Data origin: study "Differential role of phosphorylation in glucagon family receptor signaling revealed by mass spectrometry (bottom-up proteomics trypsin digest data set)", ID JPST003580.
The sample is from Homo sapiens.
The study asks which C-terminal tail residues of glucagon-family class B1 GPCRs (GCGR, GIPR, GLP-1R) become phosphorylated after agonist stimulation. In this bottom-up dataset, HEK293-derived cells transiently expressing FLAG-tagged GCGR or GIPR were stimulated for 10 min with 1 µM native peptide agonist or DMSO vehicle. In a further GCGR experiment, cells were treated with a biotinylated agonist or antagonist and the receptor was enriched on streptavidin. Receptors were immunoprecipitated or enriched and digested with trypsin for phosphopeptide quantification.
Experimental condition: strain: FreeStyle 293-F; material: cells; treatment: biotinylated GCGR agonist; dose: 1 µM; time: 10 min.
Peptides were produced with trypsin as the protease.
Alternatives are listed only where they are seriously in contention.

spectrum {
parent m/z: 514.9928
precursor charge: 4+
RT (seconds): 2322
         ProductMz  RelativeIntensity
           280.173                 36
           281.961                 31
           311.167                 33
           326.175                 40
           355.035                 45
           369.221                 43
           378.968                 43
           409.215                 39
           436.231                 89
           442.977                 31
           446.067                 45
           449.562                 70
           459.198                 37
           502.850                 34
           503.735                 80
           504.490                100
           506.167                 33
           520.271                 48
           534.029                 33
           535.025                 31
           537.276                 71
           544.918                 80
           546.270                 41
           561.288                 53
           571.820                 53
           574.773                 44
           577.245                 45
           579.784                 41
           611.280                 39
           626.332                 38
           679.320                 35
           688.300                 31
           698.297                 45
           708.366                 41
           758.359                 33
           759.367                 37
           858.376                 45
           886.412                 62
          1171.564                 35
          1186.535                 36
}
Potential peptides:
  (+57.02)-HLQTYGEHYPLDHFDK: very weak, 30%
  H(+57.02)LQTYGEHYPLDHFDK: very weak, 5%
  another sequence or form: moderate, 65%
These differ only in where the modification sits.
Measured neutral mass: 2055.942 Da
Identified fragments, assuming the first:
- b_3+, 436.23
- b_8-NH3++, 503.74
- b_4+, 537.28
- b_7+, 886.41
- y_4+, 546.27
- int(PLD), 326.18
- y_3+, 409.22
- b_9+, 1186.54
- a_2+, 280.17
- y_11++, 679.32
- y_9+, 1171.56